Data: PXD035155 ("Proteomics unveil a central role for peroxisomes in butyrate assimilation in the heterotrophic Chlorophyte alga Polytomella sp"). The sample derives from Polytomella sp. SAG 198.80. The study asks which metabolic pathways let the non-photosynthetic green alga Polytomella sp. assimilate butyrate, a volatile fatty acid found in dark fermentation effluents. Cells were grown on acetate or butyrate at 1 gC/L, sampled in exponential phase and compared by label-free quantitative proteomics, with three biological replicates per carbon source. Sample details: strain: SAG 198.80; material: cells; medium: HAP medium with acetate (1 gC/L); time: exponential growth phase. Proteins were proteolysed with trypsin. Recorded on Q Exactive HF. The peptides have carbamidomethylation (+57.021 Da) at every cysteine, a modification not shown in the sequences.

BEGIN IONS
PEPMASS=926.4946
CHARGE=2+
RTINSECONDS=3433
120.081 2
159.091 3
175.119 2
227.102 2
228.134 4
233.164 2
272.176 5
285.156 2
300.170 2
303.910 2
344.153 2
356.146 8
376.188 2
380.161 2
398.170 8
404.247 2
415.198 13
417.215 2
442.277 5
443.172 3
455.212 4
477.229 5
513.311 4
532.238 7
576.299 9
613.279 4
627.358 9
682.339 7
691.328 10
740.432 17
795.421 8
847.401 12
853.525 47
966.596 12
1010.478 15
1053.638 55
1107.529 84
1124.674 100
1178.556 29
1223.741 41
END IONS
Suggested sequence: GESPEEVASILLNAPGLR - almost certain, 99%
Elemental formula: C80H134N22O28 | Monoisotopic mass: 1850.9738 Da | Precursor error: +0.5 ppm | Explained intensity: 57% | Precursor neutral mass: 1850.975 Da
Annotated peaks: 175.119 y1; 227.102 internal PE; 228.134 internal LN; 356.146 internal PEE; 442.277 y4; 443.172 internal ESPE; 455.212 internal PEEV; 513.311 y5; 613.279 internal PEEVAS; 627.358 y6; 740.432 y7; 853.525 y8; 966.596 y9; 1053.638 y10; 1124.674 y11; 1223.741 y12